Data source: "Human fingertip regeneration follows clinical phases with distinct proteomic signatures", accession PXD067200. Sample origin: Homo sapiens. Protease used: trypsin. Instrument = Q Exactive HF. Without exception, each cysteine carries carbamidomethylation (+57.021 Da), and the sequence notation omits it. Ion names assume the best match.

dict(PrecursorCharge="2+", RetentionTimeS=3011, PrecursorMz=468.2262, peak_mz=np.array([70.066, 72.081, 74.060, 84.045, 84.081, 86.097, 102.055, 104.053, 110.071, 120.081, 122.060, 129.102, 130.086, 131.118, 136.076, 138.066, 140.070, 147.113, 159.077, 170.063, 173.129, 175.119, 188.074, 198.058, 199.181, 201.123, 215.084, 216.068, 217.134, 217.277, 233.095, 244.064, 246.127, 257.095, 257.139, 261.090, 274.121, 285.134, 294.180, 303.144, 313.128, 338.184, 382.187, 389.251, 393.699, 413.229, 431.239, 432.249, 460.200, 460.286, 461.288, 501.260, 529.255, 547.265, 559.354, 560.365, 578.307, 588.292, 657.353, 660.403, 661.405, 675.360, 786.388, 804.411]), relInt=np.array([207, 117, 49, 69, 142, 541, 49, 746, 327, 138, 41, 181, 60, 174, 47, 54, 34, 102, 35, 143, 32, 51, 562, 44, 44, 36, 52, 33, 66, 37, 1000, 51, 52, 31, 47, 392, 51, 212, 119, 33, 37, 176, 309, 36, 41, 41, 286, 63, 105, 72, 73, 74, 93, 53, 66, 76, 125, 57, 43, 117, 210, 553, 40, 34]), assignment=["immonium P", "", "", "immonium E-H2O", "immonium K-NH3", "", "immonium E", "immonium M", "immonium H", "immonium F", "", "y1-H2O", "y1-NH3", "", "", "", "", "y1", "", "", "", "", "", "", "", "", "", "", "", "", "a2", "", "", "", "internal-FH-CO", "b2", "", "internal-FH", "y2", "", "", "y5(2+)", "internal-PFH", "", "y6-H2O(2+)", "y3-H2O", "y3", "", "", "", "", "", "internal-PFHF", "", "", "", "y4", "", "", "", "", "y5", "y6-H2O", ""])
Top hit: MEPFHFK
Estimated confidence: firm
Alternatives: none in contention
Theoretical neutral mass: 934.4371 Da
Mass error: +0.8 ppm
Intensity explained: 61%
Bonds covered: 5 of 6
Source protein: Plasma protease C1 inhibitor (SERPING1, P05155)
Protein positions: 310-316
Taxon: Homo sapiens
Order not shown by the fragments: M1-E2
Apparently also in the isolation window: LCTVATLR, charge 2, m/z 467.26; its peaks: y1 (175.119) | b2 (274.121) | y3 (389.251) | y4 (460.286) | y5 (559.354) | y6 (660.403)